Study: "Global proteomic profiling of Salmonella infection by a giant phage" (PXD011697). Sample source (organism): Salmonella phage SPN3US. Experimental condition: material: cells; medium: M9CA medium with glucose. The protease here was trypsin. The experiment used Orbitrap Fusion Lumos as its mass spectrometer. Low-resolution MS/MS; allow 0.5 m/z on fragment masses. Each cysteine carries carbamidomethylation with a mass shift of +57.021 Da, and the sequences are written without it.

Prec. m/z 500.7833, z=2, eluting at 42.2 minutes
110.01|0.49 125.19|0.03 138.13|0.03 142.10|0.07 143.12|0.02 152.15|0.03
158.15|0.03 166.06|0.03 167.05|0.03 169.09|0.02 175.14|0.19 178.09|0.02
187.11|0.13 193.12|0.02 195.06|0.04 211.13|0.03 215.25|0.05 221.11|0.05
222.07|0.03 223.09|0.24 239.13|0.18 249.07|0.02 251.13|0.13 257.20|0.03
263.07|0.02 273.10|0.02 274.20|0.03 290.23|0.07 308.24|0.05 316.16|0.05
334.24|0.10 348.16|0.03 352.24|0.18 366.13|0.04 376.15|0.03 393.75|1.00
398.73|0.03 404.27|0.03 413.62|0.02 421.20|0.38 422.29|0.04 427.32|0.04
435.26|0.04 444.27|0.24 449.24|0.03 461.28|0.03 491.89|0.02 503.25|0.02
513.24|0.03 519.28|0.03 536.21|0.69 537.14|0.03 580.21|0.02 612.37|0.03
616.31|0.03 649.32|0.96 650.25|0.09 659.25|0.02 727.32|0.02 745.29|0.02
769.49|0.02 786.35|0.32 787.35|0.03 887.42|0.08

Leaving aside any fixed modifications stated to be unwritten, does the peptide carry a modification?
None to report.

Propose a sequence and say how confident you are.
LTHIDFVR 99%

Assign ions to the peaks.
H immonium	110.01
y1	175.14
a2	187.11
y2-NH3	257.20
y2	274.20
b3-H2O	334.24
b3	352.24
y6++	393.75
y3-NH3	404.27
y3	421.20
y3 isotope	422.29
y7++	444.27
y4-NH3	519.28
y4	536.21
y4 isotope	537.14
b5	580.21
y5	649.32
y5 isotope	650.25
b6	727.32
y6	786.35
y6 isotope	787.35
y7	887.42

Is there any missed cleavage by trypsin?
There are none.

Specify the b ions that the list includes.
b3, b5 and b6.

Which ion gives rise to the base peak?
The peak at m/z 393.75 belongs to y6++, i.e. the last 6 residues (HIDFVR), charge 2+.